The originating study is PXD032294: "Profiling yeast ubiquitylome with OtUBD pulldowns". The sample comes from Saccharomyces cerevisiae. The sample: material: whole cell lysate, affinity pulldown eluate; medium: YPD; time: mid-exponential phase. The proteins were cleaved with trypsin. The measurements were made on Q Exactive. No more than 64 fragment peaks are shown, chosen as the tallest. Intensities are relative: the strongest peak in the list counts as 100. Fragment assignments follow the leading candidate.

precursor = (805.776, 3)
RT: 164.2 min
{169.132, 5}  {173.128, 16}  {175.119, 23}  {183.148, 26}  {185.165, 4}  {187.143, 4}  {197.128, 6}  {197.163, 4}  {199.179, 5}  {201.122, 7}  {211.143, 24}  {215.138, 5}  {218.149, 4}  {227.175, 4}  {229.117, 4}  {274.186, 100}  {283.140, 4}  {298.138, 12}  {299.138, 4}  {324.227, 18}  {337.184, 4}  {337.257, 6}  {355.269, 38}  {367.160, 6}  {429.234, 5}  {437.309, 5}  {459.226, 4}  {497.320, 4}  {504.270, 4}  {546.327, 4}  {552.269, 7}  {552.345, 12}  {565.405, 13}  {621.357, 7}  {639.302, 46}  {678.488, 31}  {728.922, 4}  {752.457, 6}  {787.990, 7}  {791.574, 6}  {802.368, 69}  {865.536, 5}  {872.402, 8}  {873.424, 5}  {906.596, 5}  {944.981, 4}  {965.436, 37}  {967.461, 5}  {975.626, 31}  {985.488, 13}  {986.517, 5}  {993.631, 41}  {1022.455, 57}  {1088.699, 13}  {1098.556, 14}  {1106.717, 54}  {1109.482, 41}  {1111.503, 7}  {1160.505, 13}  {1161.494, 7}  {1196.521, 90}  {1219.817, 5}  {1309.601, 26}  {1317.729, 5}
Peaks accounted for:
175.119  y1 +R
274.186  y2 +V
552.269  y4 +YD
639.302  y5 +S
802.368  y6 +Y
965.436  y7 +Y
1022.455  y8 +G
1109.482  y9 +S
1196.521  y10 +S
1309.601  y11 +L
355.269  b3 +KLI
565.405  b5 +PL
678.488  b6 +I
791.574  b7 +L
906.596  b8 +D
993.631  b9 +S
497.320  b9++
1106.717  b10 +L
337.257  b3-H2O
169.132  b3-H2O++
218.149  b4-NH3++
975.626  b9-H2O
1088.699  b10-H2O
173.128  int. SL-CO
183.148  int. IP-CO
199.179  int. LI-CO
201.122  int. SL
211.143  int. IP
227.175  int. LI
229.117  int. LD
324.227  int. LIP
429.234  int. ILDS
437.309  int. LIPL
Putative peptide: KLIPLILDSLLSSGYYSYDVR
ID confidence: 99%
Also possible: none found
Molecular formula: C113H179N25O33
Calculated monoisotopic mass: 2414.3097 Da
Matched intensity: 81%
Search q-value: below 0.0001
Protein: Polyphosphatidylinositol phosphatase INP53 (INP53, Q12271)
Location: 385-405
Organism: Saccharomyces cerevisiae
Measured neutral mass: 2414.306 Da